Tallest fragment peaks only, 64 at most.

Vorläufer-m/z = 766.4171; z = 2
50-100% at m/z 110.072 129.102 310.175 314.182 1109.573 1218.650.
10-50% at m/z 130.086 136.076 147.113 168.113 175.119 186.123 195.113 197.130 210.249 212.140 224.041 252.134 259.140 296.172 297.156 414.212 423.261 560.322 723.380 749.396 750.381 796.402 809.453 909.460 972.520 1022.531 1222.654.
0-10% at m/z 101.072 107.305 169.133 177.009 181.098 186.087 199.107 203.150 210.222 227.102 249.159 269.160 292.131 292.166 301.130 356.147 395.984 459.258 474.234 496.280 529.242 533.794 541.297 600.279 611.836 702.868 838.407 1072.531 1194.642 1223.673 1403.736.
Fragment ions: 101.07 is imm. Q, 110.07 is imm. H, 129.10 is y1-18, 130.09 is y1-17, 136.08 is imm. Y, 147.11 is y1, 168.11 is b2-18, 169.13 is PV-28 internal, 186.09 is GQ internal, 186.12 is b2, 197.13 is PV internal, 292.17 is y2-18, 296.17 is b3-18, 297.16 is b3-17, 301.13 is YH internal, 310.18 is y2, 314.18 is b3, 414.21 is YHI internal, 423.26 is y3, 496.28 is PVIAD internal, 529.24 is DYHI internal, 560.32 is y4, 611.84 is b11^2, 723.38 is y5, 809.45 is b8, 838.41 is y6, 909.46 is y7, 972.52 is b9, 1022.53 is y8, 1109.57 is b10, 1218.65 is y10, 1222.65 is b11, 1403.74 is y12
Putative peptide: KGQPVIADYHIYK - high
Modified residues: none | Monoisotopic mass: 1530.8195 Da | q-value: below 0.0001

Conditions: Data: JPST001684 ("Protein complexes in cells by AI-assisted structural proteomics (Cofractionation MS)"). The sample originates from Bacillus subtilis subsp. subtilis str. 168. B. subtilis 168 cells crosslinked in cell with DSSO or untreated, lysed, native size-exclusion co-fractionation, trypsin digestion, C18 cleanup; label-free LC-MS/MS on Q Exactive HF with Ultimate 3000, 90 min gradient; MaxQuant peak lists. Digestion protease: trypsin.